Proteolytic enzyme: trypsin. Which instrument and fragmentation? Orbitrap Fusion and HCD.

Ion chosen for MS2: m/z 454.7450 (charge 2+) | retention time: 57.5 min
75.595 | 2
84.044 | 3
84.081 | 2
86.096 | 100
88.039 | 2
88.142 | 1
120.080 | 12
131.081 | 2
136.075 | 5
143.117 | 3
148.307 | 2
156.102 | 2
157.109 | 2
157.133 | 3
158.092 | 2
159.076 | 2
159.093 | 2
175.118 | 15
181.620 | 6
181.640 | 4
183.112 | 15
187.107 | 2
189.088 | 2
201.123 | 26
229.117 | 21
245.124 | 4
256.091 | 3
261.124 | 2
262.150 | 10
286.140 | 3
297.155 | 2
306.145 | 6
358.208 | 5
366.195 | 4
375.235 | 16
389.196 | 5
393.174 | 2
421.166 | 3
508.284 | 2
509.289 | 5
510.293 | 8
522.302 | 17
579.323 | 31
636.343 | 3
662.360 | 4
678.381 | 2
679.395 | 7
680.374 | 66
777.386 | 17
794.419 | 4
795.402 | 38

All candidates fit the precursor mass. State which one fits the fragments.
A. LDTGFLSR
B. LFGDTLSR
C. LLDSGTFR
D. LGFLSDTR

LDTGFLSR, candidate A. Matched fragment ions of the b and y series: 8 for A, 4 for B, 2 for C and 2 for D.

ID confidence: very high, 99%
Fragment assignments: 175.118 is y1, 262.150 is y2, 375.235 is y3, 522.302 is y4, 579.323 is y5, 680.374 is y6, 795.402 is y7, 229.117 is b2, 157.109 is y1-H2O, 158.092 is y1-NH3, 245.124 is y2-NH3, 358.208 is y3-NH3, 662.360 is y6-H2O, 777.386 is y7-H2O, 389.196 is y7-H2O^2, 201.123 is a2, 131.081 is int(TG-CO), 159.076 is int(TG), 306.145 is int(TGF), 86.096 is immonium L/I, 88.039 is immonium D, 120.080 is immonium F